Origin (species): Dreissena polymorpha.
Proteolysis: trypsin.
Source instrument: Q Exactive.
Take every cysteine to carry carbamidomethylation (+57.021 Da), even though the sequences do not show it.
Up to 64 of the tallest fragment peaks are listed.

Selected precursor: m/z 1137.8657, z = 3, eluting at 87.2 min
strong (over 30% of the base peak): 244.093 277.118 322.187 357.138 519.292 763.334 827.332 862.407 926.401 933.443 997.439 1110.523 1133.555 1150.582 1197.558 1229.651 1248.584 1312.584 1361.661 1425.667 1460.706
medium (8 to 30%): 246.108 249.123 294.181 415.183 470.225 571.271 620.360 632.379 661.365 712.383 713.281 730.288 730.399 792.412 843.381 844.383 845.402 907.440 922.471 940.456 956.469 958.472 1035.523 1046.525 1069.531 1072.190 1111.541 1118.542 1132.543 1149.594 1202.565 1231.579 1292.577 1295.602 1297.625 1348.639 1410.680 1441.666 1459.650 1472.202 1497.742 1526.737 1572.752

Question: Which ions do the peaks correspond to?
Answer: y2+ +FR at 322.187; y5+ +M(ox)ED at 713.281; y6+ +N at 827.332; y7+ +V at 926.401; y8+ +A at 997.439; y9+ +L at 1110.523; y10+ +S at 1197.558; y11+ +D at 1312.584; y12+ +L at 1425.667; b7+ at 845.402; b10+ +LED at 1202.565; b12+ +EQ at 1459.650; b13+ +I at 1572.752; b14++ +D at 844.383; y6-CH4SO+ at 763.334; y7-CH4SO+ at 862.407; y8-CH4SO+ at 933.443; y9-CH4SO+ at 1046.525; y10-CH4SO+ at 1133.555; y11-CH4SO+ at 1248.584; y12-CH4SO+ at 1361.661; b4-NH3++ at 244.093; b9-H2O+ at 1069.531; b12-H2O+ at 1441.666; DAEV internal at 415.183

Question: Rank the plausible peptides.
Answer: EKMDLIDLEDEQIDAEVLDSLAVNM(ox)EDFR (0.99)

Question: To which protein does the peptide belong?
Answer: AAA ATPase AAA+ lid domain-containing protein (DPMN_084469, A0A9D4BIK2), residues 78 to 106.